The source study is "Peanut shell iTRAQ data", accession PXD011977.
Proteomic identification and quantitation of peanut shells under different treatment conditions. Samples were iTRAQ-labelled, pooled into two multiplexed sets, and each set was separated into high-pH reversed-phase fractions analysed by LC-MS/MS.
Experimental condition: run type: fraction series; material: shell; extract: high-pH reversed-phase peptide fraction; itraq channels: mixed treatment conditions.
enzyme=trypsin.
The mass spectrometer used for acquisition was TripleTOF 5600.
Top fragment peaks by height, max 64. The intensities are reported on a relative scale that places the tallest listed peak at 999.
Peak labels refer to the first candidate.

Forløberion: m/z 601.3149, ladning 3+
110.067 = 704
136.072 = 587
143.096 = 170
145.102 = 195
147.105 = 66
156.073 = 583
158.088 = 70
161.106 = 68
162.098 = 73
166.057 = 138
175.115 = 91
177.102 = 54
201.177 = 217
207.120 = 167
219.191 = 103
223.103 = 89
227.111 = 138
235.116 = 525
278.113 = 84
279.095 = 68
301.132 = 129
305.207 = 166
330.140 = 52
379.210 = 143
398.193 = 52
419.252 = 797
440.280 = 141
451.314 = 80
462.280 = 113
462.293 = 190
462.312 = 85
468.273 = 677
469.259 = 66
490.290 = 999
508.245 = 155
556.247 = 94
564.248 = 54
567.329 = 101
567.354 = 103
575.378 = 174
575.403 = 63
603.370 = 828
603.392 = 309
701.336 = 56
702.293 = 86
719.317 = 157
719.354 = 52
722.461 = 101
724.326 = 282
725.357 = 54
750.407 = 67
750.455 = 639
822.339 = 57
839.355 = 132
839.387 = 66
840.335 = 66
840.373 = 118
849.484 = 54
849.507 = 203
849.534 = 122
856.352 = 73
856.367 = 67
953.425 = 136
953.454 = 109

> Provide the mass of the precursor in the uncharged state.
A neutral mass of 1800.923 Da follows from (m/z − 1.00728) × 3.

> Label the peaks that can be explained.
y2	227.111
y5	556.247
y6	719.317
y7	856.367
y8	953.425
b1	419.252
b2	490.290
b3	603.370
b4	750.455
b5	849.507
y6-NH3	702.293
y7-NH3	839.355
a2	462.293
a3	575.378
internal NTN	330.140

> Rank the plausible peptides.
* (itraq8)-NALFVPHYNTNAH	99%